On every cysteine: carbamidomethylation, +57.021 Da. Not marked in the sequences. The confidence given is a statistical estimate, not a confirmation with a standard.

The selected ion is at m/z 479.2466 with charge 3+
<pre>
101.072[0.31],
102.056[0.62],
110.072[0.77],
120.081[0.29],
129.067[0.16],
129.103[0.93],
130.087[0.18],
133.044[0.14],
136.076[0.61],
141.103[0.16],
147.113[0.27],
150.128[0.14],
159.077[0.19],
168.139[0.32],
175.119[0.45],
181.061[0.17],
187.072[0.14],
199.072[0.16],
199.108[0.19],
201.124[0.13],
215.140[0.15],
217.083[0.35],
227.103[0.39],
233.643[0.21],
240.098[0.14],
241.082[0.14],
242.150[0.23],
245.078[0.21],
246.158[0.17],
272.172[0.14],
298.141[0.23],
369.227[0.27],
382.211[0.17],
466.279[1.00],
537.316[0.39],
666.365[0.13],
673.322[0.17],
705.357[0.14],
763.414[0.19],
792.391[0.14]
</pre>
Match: LQSSQEPEAPPPR (prob. 99%)
Formula: C61H98N18O22
Theoretical neutral mass: 1434.7103 Da
Error: +5.3 ppm
Intensity explained: 40%
Cleavages seen: 8 of 12
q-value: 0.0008
Protein match: Melanoma-associated antigen D2 (MAGED2, Q9UNF1)
Protein's organism: Homo sapiens
Observed mass: 1434.718 Da
Residues the ladder does not order: L1-Q2, S3-E6
Fragment assignments: Q immonium (101.072); E immonium (102.056); y1 (175.119); y4^2 (233.643); b2 (242.150); y2 (272.172); internal-PEA (298.141); y3 (369.227); y7^2 (382.211); y4 (466.279); y5 (537.316); y6 (666.365); b6 (673.322); y7 (763.414)

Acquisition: Sample origin: Homo sapiens. Sample conditions: strain: SK-MEL-103; material: cells; treatment: bait: FLAG-S-NRAS Q61R; extract: tandem affinity purification (anti-FLAG then S-protein). Proteins were proteolysed with trypsin. These are HCD spectra acquired on Q Exactive.